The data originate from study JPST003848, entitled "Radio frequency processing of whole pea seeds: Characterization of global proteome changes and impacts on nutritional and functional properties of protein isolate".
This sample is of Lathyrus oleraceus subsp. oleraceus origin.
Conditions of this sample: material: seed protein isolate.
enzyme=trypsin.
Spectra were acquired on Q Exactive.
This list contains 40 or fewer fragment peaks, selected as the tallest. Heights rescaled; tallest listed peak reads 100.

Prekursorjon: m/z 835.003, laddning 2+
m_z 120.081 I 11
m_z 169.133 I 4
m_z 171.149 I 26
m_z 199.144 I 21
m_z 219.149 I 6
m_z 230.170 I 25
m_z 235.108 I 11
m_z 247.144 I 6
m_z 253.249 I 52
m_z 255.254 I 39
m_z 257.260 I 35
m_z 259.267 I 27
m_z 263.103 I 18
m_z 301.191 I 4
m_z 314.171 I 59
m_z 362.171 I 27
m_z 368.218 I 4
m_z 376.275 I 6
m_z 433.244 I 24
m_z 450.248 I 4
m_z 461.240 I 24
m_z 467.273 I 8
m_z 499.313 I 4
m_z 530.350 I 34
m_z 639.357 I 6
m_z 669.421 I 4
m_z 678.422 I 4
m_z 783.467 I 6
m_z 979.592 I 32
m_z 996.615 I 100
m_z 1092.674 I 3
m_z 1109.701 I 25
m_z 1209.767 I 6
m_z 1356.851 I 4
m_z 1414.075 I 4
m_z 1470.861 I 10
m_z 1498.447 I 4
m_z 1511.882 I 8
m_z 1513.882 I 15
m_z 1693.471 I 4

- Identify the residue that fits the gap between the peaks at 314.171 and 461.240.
  Observed 147.069, residue mass 147.068, matched to phenylalanine (F).

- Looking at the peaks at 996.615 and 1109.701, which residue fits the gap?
  The match is leucine or isoleucine (L/I): gap 113.086, residue mass 113.084.

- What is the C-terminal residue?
  The residue is lysine (K).

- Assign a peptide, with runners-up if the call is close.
  VVDFVIPVNRPGK[TMT6plex] - very high, 99%

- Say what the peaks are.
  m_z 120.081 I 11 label imm. F
m_z 169.133 I 4 label ?
m_z 171.149 I 26 label a2
m_z 199.144 I 21 label b2
m_z 219.149 I 6 label int(FV-CO)
m_z 230.170 I 25 label cleaved tag
m_z 235.108 I 11 label int(DF-CO)
m_z 247.144 I 6 label int(FV)
m_z 253.249 I 52 label ?
m_z 255.254 I 39 label ?
m_z 257.260 I 35 label ?
m_z 259.267 I 27 label ?
m_z 263.103 I 18 label int(DF)
m_z 301.191 I 4 label ?
m_z 314.171 I 59 label b3
m_z 362.171 I 27 label int(VDF)
m_z 368.218 I 4 label ?
m_z 376.275 I 6 label y1
m_z 433.244 I 24 label a4
m_z 450.248 I 4 label ?
m_z 461.240 I 24 label b4
m_z 467.273 I 8 label int(PVNR)
m_z 499.313 I 4 label ?
m_z 530.350 I 34 label y3
m_z 639.357 I 6 label ?
m_z 669.421 I 4 label y4-NH3
m_z 678.422 I 4 label y10++
m_z 783.467 I 6 label y5-NH3
m_z 979.592 I 32 label y7-NH3
m_z 996.615 I 100 label y7
m_z 1092.674 I 3 label y8-NH3
m_z 1109.701 I 25 label y8
m_z 1209.767 I 6 label ?
m_z 1356.851 I 4 label ?
m_z 1414.075 I 4 label ?
m_z 1470.861 I 10 label y11
m_z 1498.447 I 4 label ?
m_z 1511.882 I 8 label ?
m_z 1513.882 I 15 label ?
m_z 1693.471 I 4 label ?